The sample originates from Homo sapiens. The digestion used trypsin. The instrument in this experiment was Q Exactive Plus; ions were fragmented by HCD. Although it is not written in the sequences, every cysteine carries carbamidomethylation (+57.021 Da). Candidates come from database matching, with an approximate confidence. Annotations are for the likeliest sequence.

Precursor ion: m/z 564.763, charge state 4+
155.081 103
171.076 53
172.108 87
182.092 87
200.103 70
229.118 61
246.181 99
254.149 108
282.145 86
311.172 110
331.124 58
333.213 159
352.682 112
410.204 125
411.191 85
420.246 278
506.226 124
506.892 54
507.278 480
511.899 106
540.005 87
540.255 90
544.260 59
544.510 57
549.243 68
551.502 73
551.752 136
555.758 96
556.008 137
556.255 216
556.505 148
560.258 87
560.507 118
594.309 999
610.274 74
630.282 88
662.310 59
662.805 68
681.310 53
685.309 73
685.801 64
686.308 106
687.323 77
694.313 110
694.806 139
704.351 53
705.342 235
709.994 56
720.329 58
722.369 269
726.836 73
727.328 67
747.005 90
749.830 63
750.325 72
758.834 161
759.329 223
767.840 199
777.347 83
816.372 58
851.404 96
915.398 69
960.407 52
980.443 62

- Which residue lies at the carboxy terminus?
  Lysine (K).

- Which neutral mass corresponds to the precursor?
  Computed: 2255.023 Da. Method: (m/z − 1.00728) × 4.

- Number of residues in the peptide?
  A total of 20 residues.

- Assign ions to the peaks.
  y2+ 246.181 | y3+ 333.213 | y4+ 420.246 | y5+ 507.278 | y6+ 594.309 | y7+ 722.369 | y8+ 851.404 | y9+ 980.443 | y12++ 662.805 | y13++ 720.329 | y14++ 777.347 | y16+++ 610.274 | y18+++ 686.308 | y19+++ 709.994 | b2+ 200.103 | b13++ 767.840 | y7-H2O+ 704.351 | y7-NH3+ 705.342 | y7-H2O++ 352.682 | b2-H2O+ 182.092 | b3-NH3+ 282.145 | b4-H2O+ 410.204 | b4-NH3+ 411.191 | b8-NH3+ 915.398 | b11-NH3++ 630.282 | b12-H2O++ 694.313 | b12-NH3++ 694.806 | b13-H2O++ 758.834 | b13-NH3++ 759.329 | a2+ 172.108 | precursor-H2O++++ 560.258 | precursor-NH3++++ 560.507 | internal-VE 229.118

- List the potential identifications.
  QAVEM[+15.9949]KNDKSEEEQSSSSVK
Probability correct: 99%

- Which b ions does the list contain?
  b2 and b13.

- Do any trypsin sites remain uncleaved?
  No cut occurred after K6 and K9, so the count is 2.

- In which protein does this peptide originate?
  Heterogeneous nuclear ribonucleoproteins C1/C2 (HNRNPC, P07910), residues 224 to 243.

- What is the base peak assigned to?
  m/z 594.309 is y6+: the last 6 residues (SSSSVK), charge 1+.